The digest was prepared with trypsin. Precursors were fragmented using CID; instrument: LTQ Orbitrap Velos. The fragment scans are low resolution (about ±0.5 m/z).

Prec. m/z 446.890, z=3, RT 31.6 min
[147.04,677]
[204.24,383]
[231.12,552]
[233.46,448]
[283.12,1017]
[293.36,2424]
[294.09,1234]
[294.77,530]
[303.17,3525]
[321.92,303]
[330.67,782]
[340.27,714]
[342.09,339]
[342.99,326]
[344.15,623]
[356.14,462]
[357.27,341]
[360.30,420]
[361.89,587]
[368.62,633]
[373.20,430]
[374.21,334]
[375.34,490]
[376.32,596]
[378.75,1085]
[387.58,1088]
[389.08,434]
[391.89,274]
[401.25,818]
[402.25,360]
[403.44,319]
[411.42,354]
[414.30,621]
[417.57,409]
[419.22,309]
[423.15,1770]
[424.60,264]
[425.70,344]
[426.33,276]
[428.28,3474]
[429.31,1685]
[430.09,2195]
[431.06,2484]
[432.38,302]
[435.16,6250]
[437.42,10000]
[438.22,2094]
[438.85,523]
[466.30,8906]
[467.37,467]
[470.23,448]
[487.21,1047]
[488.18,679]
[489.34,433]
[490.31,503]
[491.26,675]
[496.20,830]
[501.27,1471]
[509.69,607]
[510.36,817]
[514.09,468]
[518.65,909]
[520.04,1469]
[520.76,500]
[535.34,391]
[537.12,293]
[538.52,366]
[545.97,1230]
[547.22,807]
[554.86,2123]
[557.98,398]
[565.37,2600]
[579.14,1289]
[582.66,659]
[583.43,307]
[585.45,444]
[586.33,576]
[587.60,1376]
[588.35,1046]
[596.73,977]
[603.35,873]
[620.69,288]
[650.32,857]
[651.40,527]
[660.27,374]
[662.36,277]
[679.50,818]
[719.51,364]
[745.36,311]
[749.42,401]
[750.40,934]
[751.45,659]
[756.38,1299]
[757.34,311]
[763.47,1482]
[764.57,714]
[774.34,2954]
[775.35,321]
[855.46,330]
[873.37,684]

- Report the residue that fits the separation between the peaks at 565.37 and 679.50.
  The spacing of 114.13 matches asparagine (N), whose residue mass is 114.04.

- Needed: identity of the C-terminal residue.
  Lysine (K).

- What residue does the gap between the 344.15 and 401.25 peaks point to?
  The gap equals 57.10 and corresponds to glycine (G), which has a residue mass of 57.02.

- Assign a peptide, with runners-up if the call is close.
  TELGSDGNVYGVK (near certain, 99%)

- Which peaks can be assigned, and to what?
  147.04 (y1), 231.12 (b2), 293.36 (b6-H2O++), 303.17 (y3), 344.15 (b3), 378.75 (b8-H2O++), 387.58 (b8++), 401.25 (b4), 428.28 (b9-H2O++), 437.42 (b9++), 466.30 (y4), 467.37 (y4 iso1), 518.65 (b10++), 545.97 (y11-H2O++), 554.86 (y11++), 565.37 (y5), 596.73 (b12++), 603.35 (b6), 660.27 (b7), 679.50 (y6), 756.38 (b8-H2O), 757.34 (b8-H2O iso1), 774.34 (b8), 775.35 (b8 iso1), 873.37 (b9)

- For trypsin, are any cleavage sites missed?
  None present.